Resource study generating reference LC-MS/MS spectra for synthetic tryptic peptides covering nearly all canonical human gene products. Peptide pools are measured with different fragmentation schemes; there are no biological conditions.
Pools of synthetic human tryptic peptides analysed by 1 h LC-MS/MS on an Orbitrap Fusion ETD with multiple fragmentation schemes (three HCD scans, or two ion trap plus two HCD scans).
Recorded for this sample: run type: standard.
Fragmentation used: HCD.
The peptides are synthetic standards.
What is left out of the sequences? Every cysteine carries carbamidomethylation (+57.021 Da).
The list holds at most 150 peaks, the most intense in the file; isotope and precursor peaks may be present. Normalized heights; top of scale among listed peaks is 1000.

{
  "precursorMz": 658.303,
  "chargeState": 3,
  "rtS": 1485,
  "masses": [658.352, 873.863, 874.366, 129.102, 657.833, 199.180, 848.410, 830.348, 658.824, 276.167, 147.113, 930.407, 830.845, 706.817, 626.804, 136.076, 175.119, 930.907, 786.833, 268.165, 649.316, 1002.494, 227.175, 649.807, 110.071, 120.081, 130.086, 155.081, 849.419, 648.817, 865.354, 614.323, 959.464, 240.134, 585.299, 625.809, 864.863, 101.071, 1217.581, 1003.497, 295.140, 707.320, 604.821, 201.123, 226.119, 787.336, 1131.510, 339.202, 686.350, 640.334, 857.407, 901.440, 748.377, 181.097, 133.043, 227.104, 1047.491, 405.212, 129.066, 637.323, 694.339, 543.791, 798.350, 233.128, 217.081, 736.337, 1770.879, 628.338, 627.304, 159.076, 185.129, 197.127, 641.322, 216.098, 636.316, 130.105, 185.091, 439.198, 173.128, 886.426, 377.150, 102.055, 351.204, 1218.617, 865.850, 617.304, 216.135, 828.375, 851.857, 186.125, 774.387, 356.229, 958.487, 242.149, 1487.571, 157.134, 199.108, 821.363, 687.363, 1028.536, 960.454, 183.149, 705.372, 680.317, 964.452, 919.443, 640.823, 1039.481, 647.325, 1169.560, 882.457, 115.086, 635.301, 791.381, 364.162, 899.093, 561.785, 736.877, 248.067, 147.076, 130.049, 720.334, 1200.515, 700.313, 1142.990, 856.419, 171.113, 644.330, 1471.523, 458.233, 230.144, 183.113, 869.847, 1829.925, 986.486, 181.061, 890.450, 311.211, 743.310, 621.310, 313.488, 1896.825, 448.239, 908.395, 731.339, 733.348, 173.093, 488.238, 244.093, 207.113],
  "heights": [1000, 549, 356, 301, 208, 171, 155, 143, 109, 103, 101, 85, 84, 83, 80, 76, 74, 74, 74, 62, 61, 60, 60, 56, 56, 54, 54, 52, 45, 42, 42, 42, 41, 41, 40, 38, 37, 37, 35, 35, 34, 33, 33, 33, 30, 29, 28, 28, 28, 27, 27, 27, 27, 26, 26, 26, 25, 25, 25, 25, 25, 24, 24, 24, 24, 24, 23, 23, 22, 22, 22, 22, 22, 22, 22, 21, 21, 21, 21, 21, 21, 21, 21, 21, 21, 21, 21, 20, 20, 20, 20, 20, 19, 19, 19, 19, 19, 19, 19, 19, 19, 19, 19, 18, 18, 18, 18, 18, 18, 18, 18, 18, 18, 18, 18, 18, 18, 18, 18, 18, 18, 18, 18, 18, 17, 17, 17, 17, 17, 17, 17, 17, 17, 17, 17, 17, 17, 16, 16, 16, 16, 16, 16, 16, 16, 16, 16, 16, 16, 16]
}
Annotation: 175.119 [y1], 276.167 [y2], 405.212 [y3], 635.301 [y5], 626.804 [y10^2+], 706.817 [y11^2+], 786.833 [y12^2+], 830.348 [y13^2+], 873.863 [y14^2+], 930.407 [y15^2+], 227.175 [b2], 720.334 [b12^2+], 864.863 [y14-H2O^2+], 865.354 [y14-NH3^2+], 199.180 [a2], 102.055 [immonium E], 133.043 [immonium C(cam)], 627.304 [y10^2+ M+1], 707.320 [y11^2+ M+1], 787.336 [y12^2+ M+1], 830.845 [y13^2+ M+1], 865.850 [y14-NH3^2+ M+1], 874.366 [y14^2+ M+1], 930.907 [y15^2+ M+1]
Best match: LLSSCCSCLRTTEETR
Confidence in the match: firm
Chemical formula: C76H133N25O30S3
Cleavages seen: 11 of 15
Precursor neutral mass: 1971.887 Da
Residues whose order the peaks leave open: S7-T11